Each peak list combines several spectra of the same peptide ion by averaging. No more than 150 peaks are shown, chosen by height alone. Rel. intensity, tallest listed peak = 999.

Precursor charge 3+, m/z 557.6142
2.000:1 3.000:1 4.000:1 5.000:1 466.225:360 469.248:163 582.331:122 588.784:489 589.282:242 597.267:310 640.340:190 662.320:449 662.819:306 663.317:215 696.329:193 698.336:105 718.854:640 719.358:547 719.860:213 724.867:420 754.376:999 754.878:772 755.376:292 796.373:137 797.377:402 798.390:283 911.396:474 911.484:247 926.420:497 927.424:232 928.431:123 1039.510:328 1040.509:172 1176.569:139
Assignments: 466.225 y4, 469.248 internal ALFH, 588.784 y10++, 589.282 y10++ iso1, 597.267 y5, 662.320 y11++, 662.819 y11++ iso1, 663.317 y11++ iso2, 696.329 y6, 718.854 y12++, 719.358 y12++ iso1, 719.860 y12++ iso2, 754.376 y13++, 754.878 y13++ iso1, 755.376 y13++ iso2, 797.377 y7, 798.390 y7 iso1, 926.420 y8, 927.424 y8 iso1, 928.431 y8 iso2, 1039.510 y9, 1040.509 y9 iso1, 1176.569 y10
First choice: YALFHLETVMTSMK [confident, 99%]
PTMs: none; Elemental formula: C76H119N17O21S2; Bonds covered: 10 of 13; Residues whose order the peaks leave open: T11-K14

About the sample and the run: Organism of origin: Zea mays. Frag. method: CID.